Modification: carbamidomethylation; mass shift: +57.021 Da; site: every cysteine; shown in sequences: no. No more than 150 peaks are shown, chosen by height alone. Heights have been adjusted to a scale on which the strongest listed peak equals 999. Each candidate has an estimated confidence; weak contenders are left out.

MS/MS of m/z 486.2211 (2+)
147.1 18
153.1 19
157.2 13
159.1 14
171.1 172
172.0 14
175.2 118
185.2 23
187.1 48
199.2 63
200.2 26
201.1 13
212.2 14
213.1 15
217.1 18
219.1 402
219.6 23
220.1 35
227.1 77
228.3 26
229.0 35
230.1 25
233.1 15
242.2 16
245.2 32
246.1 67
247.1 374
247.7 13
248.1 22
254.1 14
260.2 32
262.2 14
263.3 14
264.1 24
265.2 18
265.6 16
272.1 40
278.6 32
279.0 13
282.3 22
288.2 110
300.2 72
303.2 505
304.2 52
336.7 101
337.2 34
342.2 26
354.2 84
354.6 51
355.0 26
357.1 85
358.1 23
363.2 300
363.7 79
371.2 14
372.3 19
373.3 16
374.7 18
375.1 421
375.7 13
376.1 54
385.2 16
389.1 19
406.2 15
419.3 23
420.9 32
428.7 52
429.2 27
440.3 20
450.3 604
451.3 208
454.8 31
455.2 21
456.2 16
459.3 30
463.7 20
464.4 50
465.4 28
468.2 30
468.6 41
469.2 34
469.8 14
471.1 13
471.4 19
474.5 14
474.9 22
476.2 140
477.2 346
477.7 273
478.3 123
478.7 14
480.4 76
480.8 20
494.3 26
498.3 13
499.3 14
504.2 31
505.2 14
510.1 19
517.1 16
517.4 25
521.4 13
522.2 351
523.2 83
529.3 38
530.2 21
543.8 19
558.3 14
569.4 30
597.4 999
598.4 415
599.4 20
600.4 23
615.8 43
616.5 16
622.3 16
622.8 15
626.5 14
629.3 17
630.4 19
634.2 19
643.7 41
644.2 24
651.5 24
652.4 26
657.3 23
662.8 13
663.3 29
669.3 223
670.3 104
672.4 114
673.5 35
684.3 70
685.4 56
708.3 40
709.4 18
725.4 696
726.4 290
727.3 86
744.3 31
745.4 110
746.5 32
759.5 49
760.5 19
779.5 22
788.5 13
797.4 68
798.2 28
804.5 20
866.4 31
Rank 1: DMQFFGAR
Estimated confidence: very strong, 99%
PTMs: none; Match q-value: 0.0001
Marked peaks: 597.4 is y5, 725.4 is y6, 450.3 is y4, 303.2 is y3, 375.1 is b3, 598.4 is y5 M+1, 219.1 is a2, 247.1 is b2, 522.2 is b4, 477.2 is p-H2O^2, 363.2 is y6^2, 669.3 is b5, 451.3 is y4 M+1, 175.2 is y1, 670.3 is b5 M+1, 357.1 is b3-H2O, 523.2 is b4 M+1, 797.4 is b7, 246.1 is y2, 504.2 is b4-H2O, 652.4 is b5-NH3

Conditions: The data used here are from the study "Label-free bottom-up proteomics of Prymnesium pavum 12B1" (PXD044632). Source species: Prymnesium parvum. Enzyme: trypsin. Acquisition: CID on Orbitrap Fusion. Low-resolution MS/MS; allow 0.5 m/z on fragment masses.